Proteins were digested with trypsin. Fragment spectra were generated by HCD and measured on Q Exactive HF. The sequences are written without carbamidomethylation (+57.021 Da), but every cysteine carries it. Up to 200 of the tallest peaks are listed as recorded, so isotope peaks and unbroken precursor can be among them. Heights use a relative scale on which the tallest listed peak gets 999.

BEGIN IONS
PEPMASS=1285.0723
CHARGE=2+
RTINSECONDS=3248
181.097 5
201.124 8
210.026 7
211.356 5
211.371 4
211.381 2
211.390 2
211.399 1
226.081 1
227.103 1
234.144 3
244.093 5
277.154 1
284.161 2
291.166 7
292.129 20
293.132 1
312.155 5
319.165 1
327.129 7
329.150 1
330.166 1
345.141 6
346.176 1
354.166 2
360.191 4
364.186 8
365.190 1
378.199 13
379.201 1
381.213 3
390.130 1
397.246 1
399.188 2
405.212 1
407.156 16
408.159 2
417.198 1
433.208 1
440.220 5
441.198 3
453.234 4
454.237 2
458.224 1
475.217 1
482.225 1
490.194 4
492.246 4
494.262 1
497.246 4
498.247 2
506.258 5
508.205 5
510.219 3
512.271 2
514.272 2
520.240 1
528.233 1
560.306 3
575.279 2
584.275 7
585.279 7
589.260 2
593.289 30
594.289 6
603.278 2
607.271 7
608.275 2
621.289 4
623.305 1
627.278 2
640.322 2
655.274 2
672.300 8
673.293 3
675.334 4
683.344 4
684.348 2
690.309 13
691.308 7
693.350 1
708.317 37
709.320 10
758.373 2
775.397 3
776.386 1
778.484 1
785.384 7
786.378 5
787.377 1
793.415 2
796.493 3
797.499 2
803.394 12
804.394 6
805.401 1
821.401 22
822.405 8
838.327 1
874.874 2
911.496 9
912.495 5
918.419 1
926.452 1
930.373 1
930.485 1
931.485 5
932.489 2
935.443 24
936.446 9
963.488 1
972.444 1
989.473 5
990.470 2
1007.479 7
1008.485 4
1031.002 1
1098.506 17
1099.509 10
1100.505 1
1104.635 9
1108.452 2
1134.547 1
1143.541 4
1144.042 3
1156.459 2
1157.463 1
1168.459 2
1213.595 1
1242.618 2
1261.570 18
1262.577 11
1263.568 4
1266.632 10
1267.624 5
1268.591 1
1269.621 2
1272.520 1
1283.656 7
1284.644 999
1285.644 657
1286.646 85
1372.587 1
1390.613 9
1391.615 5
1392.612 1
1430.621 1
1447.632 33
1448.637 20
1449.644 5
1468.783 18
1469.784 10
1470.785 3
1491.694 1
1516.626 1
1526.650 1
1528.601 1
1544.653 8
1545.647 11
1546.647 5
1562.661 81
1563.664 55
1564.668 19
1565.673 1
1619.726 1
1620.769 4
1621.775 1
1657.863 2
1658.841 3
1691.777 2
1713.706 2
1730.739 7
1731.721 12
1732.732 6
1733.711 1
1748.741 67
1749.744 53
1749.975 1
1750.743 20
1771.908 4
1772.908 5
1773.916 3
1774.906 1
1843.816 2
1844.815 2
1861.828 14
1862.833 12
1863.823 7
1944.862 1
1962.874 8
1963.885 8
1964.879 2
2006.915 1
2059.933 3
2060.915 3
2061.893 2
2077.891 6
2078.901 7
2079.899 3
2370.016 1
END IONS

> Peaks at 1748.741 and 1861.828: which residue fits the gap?
Delta = 113.087; match: leucine or isoleucine (L/I) (residue mass 113.084).

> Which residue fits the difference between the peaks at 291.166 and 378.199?
The interval measures 87.033 and matches serine (S), residue mass 87.032.

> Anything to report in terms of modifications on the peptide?
Yes, it has deamidation on N9.

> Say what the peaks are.
234.14 [y2] | 291.17 [y3] | 378.20 [y4] | 506.26 [y5] | 593.29 [y6] | 935.44 [y9] | 1098.51 [y10] | 1261.57 [y11] | 1390.61 [y12] | 1447.63 [y13] | 1562.66 [y14] | 874.87 [y15²⁺] | 1962.87 [y17] | 2077.89 [y18] | 201.12 [b2] | 364.19 [b3] | 492.25 [b4] | 607.27 [b5] | 708.32 [b6] | 821.40 [b7] | 1007.48 [b8] | 1748.74 [b14] | 1861.83 [b15] | 360.19 [y4-H2O] | 575.28 [y6-H2O] | 918.42 [y9-NH3] | 1544.65 [y14-H2O] | 1545.65 [y14-NH3] | 1944.86 [y17-H2O] | 346.18 [b3-H2O] | 475.22 [b4-NH3] | 589.26 [b5-H2O] | 690.31 [b6-H2O] | 803.39 [b7-H2O] | 989.47 [b8-H2O] | 1730.74 [b14-H2O] | 1731.72 [b14-NH3] | 1843.82 [b15-H2O] | 244.09 [internal QD] | 277.15 [internal LY] | 292.13 [internal YQ] | 312.16 [internal DTL-H2O] | 327.13 [internal QDT-H2O] | 330.17 [internal DTL] | 345.14 [internal QDT] | 405.21 [internal LYQ] | 407.16 [internal YQD] | 458.22 [internal QDTL] | 508.21 [internal YQDT] | 520.24 [internal LYQD] | 293.13 [internal YQ+i] | 365.19 [b3+i] | 379.20 [y4+i] | 408.16 [internal YQD+i] | 594.29 [y6+i] | 608.28 [b5+i] | 691.31 [b6-H2O+i] | 709.32 [b6+i] | 804.39 [b7-H2O+i] | 805.40 [b7-H2O+2i] | 822.41 [b7+i] | 936.45 [y9+i] | 990.47 [b8-H2O+i] | 1008.49 [b8+i] | 1099.51 [y10+i] | 1100.51 [y10+2i] | 1262.58 [y11+i] | 1391.62 [y12+i] | 1392.61 [y12+2i] | 1448.64 [y13+i] | 1449.64 [y13+2i] | 1546.65 [y14-NH3+i] | 1563.66 [y14+i] | 1564.67 [y14+2i] | 1565.67 [y14+3i] | 1732.73 [b14-NH3+i] | 1749.74 [b14+i] | 1750.74 [b14+2i] | 1844.82 [b15-H2O+i] | 1862.83 [b15+i] | 1863.82 [b15+2i] | 1963.89 [y17+i] | 1964.88 [y17+2i] | 2078.90 [y18+i] | 2079.90 [y18+2i]

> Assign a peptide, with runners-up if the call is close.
{"SLYQDTLWN(+0.98)GEYYNLDSQSGSK": "99%"}

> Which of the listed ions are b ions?
b2, b3, b4, b5, b6, b7, b8, b14 and b15.

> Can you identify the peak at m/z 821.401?
You are looking at b7 at m/z 821.401, which corresponds to the first 7 residues (SLYQDTL), charge 1+.